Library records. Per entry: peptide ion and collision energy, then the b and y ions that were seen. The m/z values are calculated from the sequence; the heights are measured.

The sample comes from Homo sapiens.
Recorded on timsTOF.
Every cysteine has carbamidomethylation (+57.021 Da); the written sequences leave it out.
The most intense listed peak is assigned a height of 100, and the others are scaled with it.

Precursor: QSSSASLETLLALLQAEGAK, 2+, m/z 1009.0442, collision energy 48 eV
275.171 12 = y3 / 303.130 40 = b3 / 404.214 24 = y4
461.199 87 = b5 / 475.251 27 = y5 / 548.231 61 = b6
603.310 57 = y6 / 661.315 60 = b7 / 716.394 100 = y7
790.358 40 = b8 / 829.478 17 = y8 / 891.405 14 = b9
900.515 76 = y9 / 1013.599 46 = y10 / 1126.683 33 = y11
1356.773 18 = y13 / 1542.837 7 = b15 / 1556.889 34 = y15

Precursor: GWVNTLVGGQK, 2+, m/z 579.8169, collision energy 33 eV
244.108 39 = b2 / 332.193 39 = y3 / 343.176 36 = b3
389.214 40 = y4 / 488.283 37 = y5 / 601.367 29 = y6
671.351 8 = b6 / 702.414 30 = y7 / 770.420 15 = b7
816.457 100 = y8 / 827.441 22 = b8 / 915.526 50 = y9

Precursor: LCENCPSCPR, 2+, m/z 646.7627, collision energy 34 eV
432.202 100 = y3 / 616.287 69 = y5 / 677.238 51 = b5
776.318 75 = y6 / 890.361 74 = y7 / 1019.403 81 = y8

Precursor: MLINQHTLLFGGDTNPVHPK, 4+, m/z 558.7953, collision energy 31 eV
244.166 66 = y2 / 245.132 34 = b2 / 289.176 70 = y5++
381.224 100 = y3 / 396.722 61 = y7++ / 454.235 41 = y8++
476.258 14 = b8++ / 480.293 23 = y4 / 577.346 77 = y5
606.334 24 = b10++ / 691.389 49 = y6 / 737.376 32 = b6
792.436 39 = y7 / 926.475 31 = b17++ / 951.508 33 = b8
1021.506 14 = y10